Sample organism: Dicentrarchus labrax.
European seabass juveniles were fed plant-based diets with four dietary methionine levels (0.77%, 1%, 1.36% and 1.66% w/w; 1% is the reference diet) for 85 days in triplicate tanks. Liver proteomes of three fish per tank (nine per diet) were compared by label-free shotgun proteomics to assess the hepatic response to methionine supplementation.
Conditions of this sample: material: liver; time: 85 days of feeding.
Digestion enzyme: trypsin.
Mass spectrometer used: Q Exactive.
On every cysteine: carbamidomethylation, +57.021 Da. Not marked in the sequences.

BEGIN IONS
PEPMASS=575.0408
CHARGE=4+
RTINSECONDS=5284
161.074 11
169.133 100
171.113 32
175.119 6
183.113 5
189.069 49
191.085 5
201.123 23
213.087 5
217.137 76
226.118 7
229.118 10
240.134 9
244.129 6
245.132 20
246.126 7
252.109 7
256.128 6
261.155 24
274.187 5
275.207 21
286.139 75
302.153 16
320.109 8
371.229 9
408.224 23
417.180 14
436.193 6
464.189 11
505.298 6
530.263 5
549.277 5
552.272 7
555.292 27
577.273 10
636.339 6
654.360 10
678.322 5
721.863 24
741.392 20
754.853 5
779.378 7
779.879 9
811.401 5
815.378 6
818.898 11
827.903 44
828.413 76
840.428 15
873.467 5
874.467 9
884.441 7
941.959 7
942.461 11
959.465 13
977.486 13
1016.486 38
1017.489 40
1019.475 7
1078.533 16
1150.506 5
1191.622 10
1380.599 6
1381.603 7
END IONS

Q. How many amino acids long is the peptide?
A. 21 residues long.

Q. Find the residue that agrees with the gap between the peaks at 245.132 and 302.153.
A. Here the gap is 57.021, a match for glycine (G) with its residue mass of 57.021.

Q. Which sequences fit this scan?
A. IMGLDLPDGGHLTHGFMTEKK
Estimated confidence: high, 99%
Also possible: none

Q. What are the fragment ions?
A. a2 (217.14); b2 (245.13); internal GGH (252.11); y2 (275.21); internal GLD (286.14); b3 (302.15); internal MGLD (417.18); internal PDGGH (464.19); y4 (505.30); b5 (530.26); y15^3+ (552.27); internal PDGGHL (577.27); y5 (636.34); y13^2+ (721.86); y14^2+ (779.38); y14^2+ isotope (779.88); y15-18^2+ (818.90); y15^2+ (827.90); y7 (840.43); y16^2+ (884.44); y17^2+ (941.96); y17^2+ isotope (942.46); y8 (977.49); y9 (1078.53); y10 (1191.62)

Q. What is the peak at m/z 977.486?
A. You are looking at y8 at m/z 977.486, which corresponds to the last 8 residues (HGFMTEKK), charge 1+.

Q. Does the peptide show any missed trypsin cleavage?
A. 1 found, after K20.

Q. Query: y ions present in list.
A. y2, y4, y5, y7, y8, y9, y10, y13, y14, y15, y16 and y17.